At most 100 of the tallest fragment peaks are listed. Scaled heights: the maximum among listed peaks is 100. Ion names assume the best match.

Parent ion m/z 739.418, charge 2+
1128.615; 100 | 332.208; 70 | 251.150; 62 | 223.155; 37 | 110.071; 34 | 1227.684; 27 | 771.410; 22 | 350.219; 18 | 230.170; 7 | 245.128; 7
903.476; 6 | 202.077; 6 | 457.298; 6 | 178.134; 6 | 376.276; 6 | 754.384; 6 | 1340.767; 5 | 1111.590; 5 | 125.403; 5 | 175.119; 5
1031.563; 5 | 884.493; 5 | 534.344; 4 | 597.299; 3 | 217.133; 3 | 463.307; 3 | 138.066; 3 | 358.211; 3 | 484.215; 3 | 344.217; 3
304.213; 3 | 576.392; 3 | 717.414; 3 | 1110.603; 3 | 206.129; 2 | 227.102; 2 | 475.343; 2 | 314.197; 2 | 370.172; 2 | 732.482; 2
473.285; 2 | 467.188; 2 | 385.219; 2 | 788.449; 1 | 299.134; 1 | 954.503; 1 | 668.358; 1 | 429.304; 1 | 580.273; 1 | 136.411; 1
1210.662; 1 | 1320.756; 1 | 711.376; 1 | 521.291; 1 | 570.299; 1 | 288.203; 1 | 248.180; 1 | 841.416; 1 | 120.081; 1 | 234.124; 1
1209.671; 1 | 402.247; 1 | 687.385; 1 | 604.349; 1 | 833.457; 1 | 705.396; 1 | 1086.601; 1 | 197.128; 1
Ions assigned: 110.071 imm(H), 120.081 imm(F), 175.119 y1, 197.128 int. VP, 217.133 int. PF-28, 223.155 a2, 245.128 int. PF, 251.150 b2, 288.203 y2, 299.134 int. PSN, 332.208 b3-18, 350.219 b3, 358.211 int. PFL, 370.172 int. PSNA, 385.219 y3-17, 402.247 y3, 473.285 y4, 484.215 int. PSNAN, 570.299 y5-17, 597.299 int. PSNANI, 754.384 y7-17, 771.410 y7, 884.493 y8, 1031.563 y9, 1110.603 y10-18, 1111.590 y10-17, 1128.615 y10, 1209.671 y11-18, 1210.662 y11-17, 1227.684 y11, 1340.767 y12
Possible identities:
1. HLVPFLPSNANIR - confident, 99%
Modifications: none | Molecular formula: C68H108N20O17 | Explained intensity: 82% | Cleavages seen: 10 of 12

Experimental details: The material is from Chryseobacterium sp. P567. Sample conditions: strain: WX1; material: cells; time: 24 h; medium: doxycycline degradation medium. The digesting enzyme was trypsin. Recorded with HCD fragmentation (instrument: Orbitrap Exploris 480).